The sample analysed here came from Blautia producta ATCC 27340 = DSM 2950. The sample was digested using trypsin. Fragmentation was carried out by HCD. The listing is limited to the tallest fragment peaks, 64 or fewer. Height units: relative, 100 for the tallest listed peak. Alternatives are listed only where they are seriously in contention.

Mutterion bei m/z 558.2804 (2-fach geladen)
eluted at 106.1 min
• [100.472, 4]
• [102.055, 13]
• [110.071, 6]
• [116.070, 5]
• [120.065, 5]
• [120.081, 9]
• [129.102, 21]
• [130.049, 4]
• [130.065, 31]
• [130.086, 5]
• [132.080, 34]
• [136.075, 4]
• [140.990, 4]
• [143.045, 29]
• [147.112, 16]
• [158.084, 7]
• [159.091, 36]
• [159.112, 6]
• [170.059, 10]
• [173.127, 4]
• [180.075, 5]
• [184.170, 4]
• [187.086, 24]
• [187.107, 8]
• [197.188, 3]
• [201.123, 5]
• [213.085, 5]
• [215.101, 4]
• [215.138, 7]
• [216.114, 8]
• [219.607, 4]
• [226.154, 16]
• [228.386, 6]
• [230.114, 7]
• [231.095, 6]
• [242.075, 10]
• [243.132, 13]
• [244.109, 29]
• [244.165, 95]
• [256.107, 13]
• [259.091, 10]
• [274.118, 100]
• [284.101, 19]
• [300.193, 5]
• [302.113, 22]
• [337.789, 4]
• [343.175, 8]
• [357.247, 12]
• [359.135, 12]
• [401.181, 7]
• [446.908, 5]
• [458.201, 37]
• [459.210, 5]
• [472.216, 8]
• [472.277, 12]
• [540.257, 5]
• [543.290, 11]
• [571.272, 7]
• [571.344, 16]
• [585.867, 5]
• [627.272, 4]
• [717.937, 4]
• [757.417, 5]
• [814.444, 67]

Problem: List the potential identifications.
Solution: DWGWVDIPK
Confidence in the match: secure

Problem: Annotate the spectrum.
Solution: y1-18 at 129.102 | y1-17 at 130.086 | y1 at 147.112 | imm(W) at 159.091 | internal-VD-28 at 187.107 | internal-VD at 215.101 | internal-WG-28 at 216.114 | y2-18 at 226.154 | internal-WG at 244.109 | y2 at 244.165 | a2 at 274.118 | b2-18 at 284.101 | b2 at 302.113 | internal-GWV at 343.175 | y3 at 357.247 | b3 at 359.135 | internal-WVD at 401.181 | internal-GWVD at 458.201 | y4 at 472.277 | y5 at 571.344 | y6 at 757.417 | y7 at 814.444

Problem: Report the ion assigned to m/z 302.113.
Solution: Ion: b2. m/z: 302.113. Corresponds to the first 2 residues (DW), charge 1+.

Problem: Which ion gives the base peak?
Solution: m/z 274.118, ion a2, the first 2 residues (DW), charge 1+, minus CO.

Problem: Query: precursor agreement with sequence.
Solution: Taking 558.2796 as the calculated m/z, the error equals +1.3 ppm.